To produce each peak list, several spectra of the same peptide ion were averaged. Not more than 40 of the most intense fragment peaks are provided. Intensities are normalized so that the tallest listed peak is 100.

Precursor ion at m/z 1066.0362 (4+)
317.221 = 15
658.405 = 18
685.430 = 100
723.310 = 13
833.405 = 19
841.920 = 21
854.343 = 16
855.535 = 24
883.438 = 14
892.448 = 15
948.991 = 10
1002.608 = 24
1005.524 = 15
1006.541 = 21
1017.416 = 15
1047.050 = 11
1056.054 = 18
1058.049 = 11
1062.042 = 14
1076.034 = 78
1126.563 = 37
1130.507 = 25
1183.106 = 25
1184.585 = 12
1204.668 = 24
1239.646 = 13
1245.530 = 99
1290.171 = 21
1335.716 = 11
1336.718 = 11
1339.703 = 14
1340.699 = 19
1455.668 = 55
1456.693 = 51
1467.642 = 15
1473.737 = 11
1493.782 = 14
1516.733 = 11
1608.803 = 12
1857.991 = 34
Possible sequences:
#1 NIDNEHMYLDPIKVTLLTPGMEKDGTMSDFGIPASIVAK 99%
Theoretical neutral mass: 4260.1157 Da
Cleavages seen: 20 of 38
Source protein: Inducible lysine decarboxylase (cadA, P0A9H3)
Residues: 478-516
Order not shown by the fragments: N1-H6, P11-I12, P19-K23, G25-T26, S28-D29, G31-I32, P33-I36, V37-K39
Ions assigned: 685.430 [y7] | 1245.530 [b10] | 1076.034 [y21 2+] | 1455.668 [b12] | 1456.693 [b12 isotope] | 1126.563 [y22 2+] | 1130.507 [b9] | 1183.106 [y23 2+] | 1204.668 [y12] | 855.535 [y9] | 1002.608 [y10] | 1290.171 [y25 2+] | 841.920 [b14 2+] | 833.405 [b14-NH3 2+] | 1056.054 [b18 2+] | 854.343 [b7] | 1005.524 [b17 2+] | 1017.416 [b8] | 317.221 [y3] | 892.448 [b15 2+] | 1339.703 [y26 2+] | 883.438 [b15-H2O 2+] | 1493.782 [y15] | 723.310 [b6] | 1239.646 [y24 2+] | 1608.803 [y16] | 1047.050 [b18-H2O 2+] | 1336.718 [y13 isotope] | 1335.716 [y13] | 948.991 [b16 2+]

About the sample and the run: The sample material stems from Escherichia coli. Spectra were acquired by HCD fragmentation.